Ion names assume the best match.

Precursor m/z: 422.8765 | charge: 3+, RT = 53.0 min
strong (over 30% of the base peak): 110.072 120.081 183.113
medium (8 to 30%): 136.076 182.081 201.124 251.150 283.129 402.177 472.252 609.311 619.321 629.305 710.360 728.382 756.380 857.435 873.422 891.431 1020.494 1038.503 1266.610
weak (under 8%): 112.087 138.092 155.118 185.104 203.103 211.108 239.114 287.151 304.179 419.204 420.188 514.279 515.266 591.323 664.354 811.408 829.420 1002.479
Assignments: 182.081 = y1 +Y, 283.129 = y2 +T, 420.188 = y3 +H, 891.431 = y7, 1038.503 = y8 +F, 402.177 = y3-H2O, 873.422 = y7-H2O, 1020.494 = y8-H2O, 211.108 = b2-H2O, 514.279 = b4-H2O, 515.266 = b4-NH3, 629.305 = b5-H2O, 829.420 = b7-H2O, 201.124 = a2, 1266.610 = parent, 239.114 = HT internal, 251.150 = LH internal, 304.179 = FR internal, 419.204 = FRD internal, 472.252 = RDSL internal, 110.072 = imm. H, 112.087 = imm. R-NH3, 120.081 = imm. F, 136.076 = imm. Y
Peptide matches:
* EVFRDSLHTY (0.99)
Modifications: none
Elemental formula: C57H83N15O18
Mass error: +2.9 ppm
Matched intensity: 65%
Bonds covered: 5 of 9
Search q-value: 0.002
Protein: Pleckstrin homology domain-containing family A member 6 (PLEKHA6, Q9Y2H5)
Protein's organism: Homo sapiens
Order not fixed by the main ion series: E1-V2, R4-L7

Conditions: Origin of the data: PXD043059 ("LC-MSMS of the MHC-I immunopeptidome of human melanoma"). Biological source: Homo sapiens. Sample conditions: extract: MHC class I immunoprecipitated peptides. There was no protease digestion in this experiment. Measured on orbitrap.